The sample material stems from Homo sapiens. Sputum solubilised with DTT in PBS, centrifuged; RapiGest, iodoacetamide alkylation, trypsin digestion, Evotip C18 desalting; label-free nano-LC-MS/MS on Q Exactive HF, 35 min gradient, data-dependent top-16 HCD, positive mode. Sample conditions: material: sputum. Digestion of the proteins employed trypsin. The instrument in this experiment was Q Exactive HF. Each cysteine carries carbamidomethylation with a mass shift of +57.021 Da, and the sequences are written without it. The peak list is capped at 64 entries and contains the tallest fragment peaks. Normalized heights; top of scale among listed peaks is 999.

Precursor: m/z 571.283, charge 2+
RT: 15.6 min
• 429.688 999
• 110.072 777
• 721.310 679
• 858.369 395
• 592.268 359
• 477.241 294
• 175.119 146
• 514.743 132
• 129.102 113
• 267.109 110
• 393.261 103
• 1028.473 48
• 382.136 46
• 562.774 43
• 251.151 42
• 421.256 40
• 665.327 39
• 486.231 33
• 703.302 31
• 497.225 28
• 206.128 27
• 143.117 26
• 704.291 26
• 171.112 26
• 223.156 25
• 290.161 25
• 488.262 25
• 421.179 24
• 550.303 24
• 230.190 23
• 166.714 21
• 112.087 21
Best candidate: LGIHEDSTNR [0.99]
Modifications: none | Formula: C46H76N16O18 | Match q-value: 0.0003 | From protein: Heat shock protein HSP 90-beta (HSP90AB1, P08238) | Protein positions: 439-448 | Taxon: Homo sapiens | Neutral mass: 1140.551 Da
Peak annotations:
• 429.688 999 (y7(2+))
• 110.072 777 (Imm-H)
• 721.310 679 (y6)
• 858.369 395 (y7)
• 592.268 359 (y5)
• 477.241 294 (y4)
• 175.119 146 (y1)
• 514.743 132 (y9(2+))
• 129.102 113 (unknown)
• 267.109 110 (internal-HE)
• 393.261 103 (a4)
• 1028.473 48 (y9)
• 382.136 46 (internal-HED)
• 562.774 43 (p-17(2+))
• 251.151 42 (internal-IH)
• 421.256 40 (b4)
• 665.327 39 (b6)
• 486.231 33 (y8(2+))
• 703.302 31 (y6-18)
• 497.225 28 (unknown)
• 206.128 27 (unknown)
• 143.117 26 (a2)
• 704.291 26 (y6-17)
• 171.112 26 (b2)
• 223.156 25 (internal-IH-28)
• 290.161 25 (unknown)
• 488.262 25 (unknown)
• 421.179 24 (y7-17(2+))
• 550.303 24 (b5)
• 230.190 23 (unknown)
• 166.714 21 (unknown)
• 112.087 21 (Imm-R-17)